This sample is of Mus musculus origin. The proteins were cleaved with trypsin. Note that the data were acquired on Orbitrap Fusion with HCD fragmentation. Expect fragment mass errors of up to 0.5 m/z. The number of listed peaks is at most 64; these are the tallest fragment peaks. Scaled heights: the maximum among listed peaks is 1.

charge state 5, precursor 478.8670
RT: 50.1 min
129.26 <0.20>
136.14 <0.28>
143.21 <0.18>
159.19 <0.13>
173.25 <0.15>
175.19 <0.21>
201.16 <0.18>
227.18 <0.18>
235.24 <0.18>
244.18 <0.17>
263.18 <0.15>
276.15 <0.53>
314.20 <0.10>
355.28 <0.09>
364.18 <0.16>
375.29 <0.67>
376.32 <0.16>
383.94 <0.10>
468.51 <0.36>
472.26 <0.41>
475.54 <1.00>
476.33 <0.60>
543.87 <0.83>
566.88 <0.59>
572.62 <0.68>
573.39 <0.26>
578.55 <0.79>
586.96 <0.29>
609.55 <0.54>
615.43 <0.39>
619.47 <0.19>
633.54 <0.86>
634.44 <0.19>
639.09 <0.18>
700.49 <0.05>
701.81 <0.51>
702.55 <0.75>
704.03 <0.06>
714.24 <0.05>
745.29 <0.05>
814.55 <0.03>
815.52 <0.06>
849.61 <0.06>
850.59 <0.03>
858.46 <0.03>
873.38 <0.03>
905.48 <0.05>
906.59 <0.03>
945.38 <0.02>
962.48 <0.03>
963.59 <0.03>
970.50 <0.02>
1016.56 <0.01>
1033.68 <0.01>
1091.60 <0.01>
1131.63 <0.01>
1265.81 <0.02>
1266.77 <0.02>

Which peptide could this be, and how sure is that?
- SRGRIPVLSWIHPESQATVTR (prob. 0.99)

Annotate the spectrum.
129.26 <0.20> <none>
136.14 <0.28> <none>
143.21 <0.18> <none>
159.19 <0.13> <imm(W)>
173.25 <0.15> <none>
175.19 <0.21> <y1>
201.16 <0.18> <none>
227.18 <0.18> <b2-NH3>
235.24 <0.18> <none>
244.18 <0.17> <b2>
263.18 <0.15> <none>
276.15 <0.53> <y2>
314.20 <0.10> <none>
355.28 <0.09> <none>
364.18 <0.16> <none>
375.29 <0.67> <y3>
376.32 <0.16> <y3 iso1>
383.94 <0.10> <b7^2+>
468.51 <0.36> <b12^3+>
472.26 <0.41> <none>
475.54 <1.00> <precursor-H2O^5+>
476.33 <0.60> <none>
543.87 <0.83> <b14^3+>
566.88 <0.59> <none>
572.62 <0.68> <none>
573.39 <0.26> <none>
578.55 <0.79> <none>
586.96 <0.29> <none>
609.55 <0.54> <none>
615.43 <0.39> <b16^3+>
619.47 <0.19> <none>
633.54 <0.86> <b11^2+>
634.44 <0.19> <none>
639.09 <0.18> <b17^3+>
700.49 <0.05> <none>
701.81 <0.51> <b12^2+>
702.55 <0.75> <none>
704.03 <0.06> <y12-H2O^2+>
714.24 <0.05> <none>
745.29 <0.05> <y7-NH3>
814.55 <0.03> <none>
815.52 <0.06> <none>
849.61 <0.06> <b15-H2O^2+>
850.59 <0.03> <none>
858.46 <0.03> <b15^2+>
873.38 <0.03> <y8-H2O>
905.48 <0.05> <none>
906.59 <0.03> <none>
945.38 <0.02> <none>
962.48 <0.03> <none>
963.59 <0.03> <none>
970.50 <0.02> <y9-H2O>
1016.56 <0.01> <none>
1033.68 <0.01> <none>
1091.60 <0.01> <none>
1131.63 <0.01> <none>
1265.81 <0.02> <b11>
1266.77 <0.02> <b11 iso1>

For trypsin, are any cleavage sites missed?
2; cleavage was missed after R2 and R4.